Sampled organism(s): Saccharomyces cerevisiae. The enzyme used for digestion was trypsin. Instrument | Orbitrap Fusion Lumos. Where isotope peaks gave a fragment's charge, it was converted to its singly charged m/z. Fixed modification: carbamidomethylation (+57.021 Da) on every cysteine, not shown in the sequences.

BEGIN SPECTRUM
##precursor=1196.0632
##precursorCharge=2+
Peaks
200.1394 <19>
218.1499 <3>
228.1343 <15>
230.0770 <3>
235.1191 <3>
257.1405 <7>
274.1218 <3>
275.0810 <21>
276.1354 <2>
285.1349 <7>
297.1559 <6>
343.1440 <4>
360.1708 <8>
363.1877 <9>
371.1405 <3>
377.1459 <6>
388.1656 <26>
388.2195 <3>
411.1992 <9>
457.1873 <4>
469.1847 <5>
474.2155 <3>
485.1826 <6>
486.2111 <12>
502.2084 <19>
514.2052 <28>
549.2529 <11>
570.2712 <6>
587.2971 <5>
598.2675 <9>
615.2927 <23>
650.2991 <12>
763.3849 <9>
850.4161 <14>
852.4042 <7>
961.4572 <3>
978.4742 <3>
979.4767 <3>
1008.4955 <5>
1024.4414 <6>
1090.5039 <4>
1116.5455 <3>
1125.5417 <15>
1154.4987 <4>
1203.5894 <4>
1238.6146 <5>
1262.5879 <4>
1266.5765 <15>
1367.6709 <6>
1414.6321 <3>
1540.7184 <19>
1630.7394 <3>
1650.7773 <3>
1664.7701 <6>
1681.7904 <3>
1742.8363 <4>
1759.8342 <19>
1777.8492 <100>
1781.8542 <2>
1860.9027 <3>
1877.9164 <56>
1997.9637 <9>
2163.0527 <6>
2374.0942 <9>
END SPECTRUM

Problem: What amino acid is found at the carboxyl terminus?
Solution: Lysine, symbol K.

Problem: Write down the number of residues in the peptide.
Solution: A total of 21 residues.

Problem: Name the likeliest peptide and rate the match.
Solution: {"NDFHPLQGDEIFQSLTGESEK": "almost certain"}

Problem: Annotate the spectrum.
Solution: 363.1877 -> y3; 549.2529 -> y5; 650.2991 -> y6; 763.3849 -> y7; 850.4161 -> y8; 978.4742 -> y9; 1125.5417 -> y10; 1367.6709 -> y12; 1877.9164 -> y17; 230.0770 -> b2; 377.1459 -> b3; 514.2052 -> b4; 852.4042 -> b7; 1024.4414 -> b9; 1266.5765 -> b11; 474.2155 -> y4-H2O; 961.4572 -> y9-NH3; 1860.9027 -> y17-NH3; 1997.9637 -> y18-NH3; 486.2111 -> a4; 979.4767 -> y9 M+1